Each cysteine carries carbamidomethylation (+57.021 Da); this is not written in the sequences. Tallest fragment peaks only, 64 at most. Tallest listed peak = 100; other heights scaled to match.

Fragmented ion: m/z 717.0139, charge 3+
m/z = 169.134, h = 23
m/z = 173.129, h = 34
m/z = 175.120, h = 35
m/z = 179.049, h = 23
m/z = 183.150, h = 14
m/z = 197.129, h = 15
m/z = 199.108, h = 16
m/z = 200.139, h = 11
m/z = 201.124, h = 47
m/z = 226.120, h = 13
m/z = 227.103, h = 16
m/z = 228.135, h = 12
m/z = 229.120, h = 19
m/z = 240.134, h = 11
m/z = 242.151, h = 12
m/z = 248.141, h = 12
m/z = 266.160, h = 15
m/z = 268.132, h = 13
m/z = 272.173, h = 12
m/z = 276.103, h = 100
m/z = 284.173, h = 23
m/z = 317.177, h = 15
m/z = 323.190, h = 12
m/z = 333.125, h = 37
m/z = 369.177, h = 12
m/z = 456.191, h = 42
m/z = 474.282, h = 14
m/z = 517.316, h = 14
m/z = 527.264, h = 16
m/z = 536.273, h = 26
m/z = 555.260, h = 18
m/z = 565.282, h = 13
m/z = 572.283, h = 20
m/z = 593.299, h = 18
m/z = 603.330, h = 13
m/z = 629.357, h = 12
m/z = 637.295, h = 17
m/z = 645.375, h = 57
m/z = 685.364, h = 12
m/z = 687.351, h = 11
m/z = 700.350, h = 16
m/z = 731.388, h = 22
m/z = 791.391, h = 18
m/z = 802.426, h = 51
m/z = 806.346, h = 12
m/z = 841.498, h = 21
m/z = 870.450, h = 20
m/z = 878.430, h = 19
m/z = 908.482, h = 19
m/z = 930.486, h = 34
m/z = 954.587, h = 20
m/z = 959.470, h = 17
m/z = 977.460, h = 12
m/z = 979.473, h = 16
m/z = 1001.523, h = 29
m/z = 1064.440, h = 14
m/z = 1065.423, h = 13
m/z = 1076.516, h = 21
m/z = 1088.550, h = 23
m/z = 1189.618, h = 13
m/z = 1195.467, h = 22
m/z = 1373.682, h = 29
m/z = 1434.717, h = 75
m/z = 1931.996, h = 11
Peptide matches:
1. KFQLQPVLMEEYEDDHK, 0.85
2. another sequence or form, 0.15
Modifications: none; Formula: C96H145N23O31S; Calculated mass: 2148.0198 Da; Backbone bonds with an ion: 5 of 16; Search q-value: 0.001; Source protein: Transferrin-like domain-containing protein (g.39931, A0A1B6EM23); Position in protein: 63-79; Precursor neutral mass: 2148.020 Da
Fragment ions: 284.173 y2, 323.190 b5^2, 517.316 b4, 645.375 b5, 841.498 b7, 954.587 b8, 1195.467 y9

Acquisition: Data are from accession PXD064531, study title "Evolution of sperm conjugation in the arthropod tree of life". Experimental condition: organism: Cuerna striata; material: spermatostyles (pooled from several males); extract: SDS-PAGE gel slice, in-gel tryptic digest; fraction: gel slice 2. Protease used: trypsin. Note that the instrument was Orbitrap Fusion Lumos.